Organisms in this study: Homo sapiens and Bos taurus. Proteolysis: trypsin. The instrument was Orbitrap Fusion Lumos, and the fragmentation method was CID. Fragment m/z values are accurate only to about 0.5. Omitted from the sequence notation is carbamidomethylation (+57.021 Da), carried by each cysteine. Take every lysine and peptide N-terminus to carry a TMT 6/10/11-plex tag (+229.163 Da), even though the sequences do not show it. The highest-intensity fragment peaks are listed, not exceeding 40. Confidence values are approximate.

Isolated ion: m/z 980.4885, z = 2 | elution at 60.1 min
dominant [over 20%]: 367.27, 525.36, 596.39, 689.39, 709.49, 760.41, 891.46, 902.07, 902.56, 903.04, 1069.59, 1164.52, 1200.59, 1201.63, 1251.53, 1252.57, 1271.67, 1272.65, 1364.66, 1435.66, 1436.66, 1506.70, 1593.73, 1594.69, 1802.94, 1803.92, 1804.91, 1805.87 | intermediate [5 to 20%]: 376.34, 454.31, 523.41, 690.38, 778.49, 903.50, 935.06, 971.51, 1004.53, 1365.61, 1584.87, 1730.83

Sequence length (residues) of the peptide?
Peptide length = 16 residues.

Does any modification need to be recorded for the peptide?
No, none to report.

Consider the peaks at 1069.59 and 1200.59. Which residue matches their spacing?
Peak-to-peak difference 131.00; matches methionine (M), residue mass 131.04.

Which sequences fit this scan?
1. HSAALSCLMAPAVSCR	confident

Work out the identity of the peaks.
367.27 = b(1) | 454.31 = b(2) | 525.36 = b(3) | 596.39 = b(4) | 689.39 = y(6) | 690.38 = y(6) 13C | 709.49 = b(5) | 760.41 = y(7) | 778.49 = b(6)-H2O | 891.46 = y(8) | 971.51 = p-H2O^2 | 1004.53 = y(9) | 1069.59 = b(8) | 1164.52 = y(10) | 1200.59 = b(9) | 1201.63 = b(9) 13C | 1251.53 = y(11) | 1252.57 = y(11) 13C | 1271.67 = b(10) | 1272.65 = b(10) 13C | 1364.66 = y(12) | 1365.61 = y(12) 13C | 1435.66 = y(13) | 1436.66 = y(13) 13C | 1506.70 = y(14) | 1593.73 = y(15) | 1594.69 = y(15) 13C

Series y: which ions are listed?
y6, y7, y8, y9, y10, y11, y12, y13, y14 and y15.